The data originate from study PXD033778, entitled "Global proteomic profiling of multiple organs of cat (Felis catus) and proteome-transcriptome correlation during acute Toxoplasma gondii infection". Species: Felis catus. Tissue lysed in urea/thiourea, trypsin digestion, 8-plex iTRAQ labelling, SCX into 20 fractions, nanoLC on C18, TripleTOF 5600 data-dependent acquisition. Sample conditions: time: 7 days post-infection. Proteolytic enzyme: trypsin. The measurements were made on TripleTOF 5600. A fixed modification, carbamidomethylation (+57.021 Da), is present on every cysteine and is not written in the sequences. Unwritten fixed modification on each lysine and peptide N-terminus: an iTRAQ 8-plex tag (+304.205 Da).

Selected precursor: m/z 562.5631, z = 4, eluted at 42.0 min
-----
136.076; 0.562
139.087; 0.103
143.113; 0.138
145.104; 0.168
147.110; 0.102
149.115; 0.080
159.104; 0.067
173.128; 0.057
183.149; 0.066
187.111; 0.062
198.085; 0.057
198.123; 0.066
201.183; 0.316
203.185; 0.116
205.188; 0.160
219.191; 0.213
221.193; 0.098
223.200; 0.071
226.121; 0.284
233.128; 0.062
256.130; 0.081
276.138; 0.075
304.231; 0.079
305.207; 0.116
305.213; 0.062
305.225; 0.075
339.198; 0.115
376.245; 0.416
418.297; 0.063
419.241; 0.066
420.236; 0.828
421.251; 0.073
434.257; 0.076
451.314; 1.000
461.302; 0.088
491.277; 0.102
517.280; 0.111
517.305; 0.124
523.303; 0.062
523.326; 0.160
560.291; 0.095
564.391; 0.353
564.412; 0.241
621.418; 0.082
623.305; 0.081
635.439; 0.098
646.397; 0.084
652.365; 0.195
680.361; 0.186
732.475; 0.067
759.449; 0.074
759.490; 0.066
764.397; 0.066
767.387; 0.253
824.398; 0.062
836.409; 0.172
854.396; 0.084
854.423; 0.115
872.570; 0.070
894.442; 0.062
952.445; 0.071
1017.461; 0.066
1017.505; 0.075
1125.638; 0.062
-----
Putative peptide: AFEDSYPQLQSIIK
P(correct): 99%
Also possible: none in contention
Modified residues: only the fixed ones
Calculated monoisotopic mass: 2246.2408 Da
Explained intensity: 34%
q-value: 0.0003
Protein: VPS35 endosomal protein-sorting factor-like (VPS35L, A0ABI7ZDQ0)
Residues: 533-546
Observed mass: 2246.223 Da
Order not shown by the fragments: Y6-I12
Peak assignments: 136.08 is immonium Y | 305.21 is whole tag | 376.25 is b1 | 451.31 is y1 | 523.33 is b2 | 564.41 is y2 | 652.37 is b3 | 767.39 is b4 | 836.41 is b5-H2O | 854.42 is b5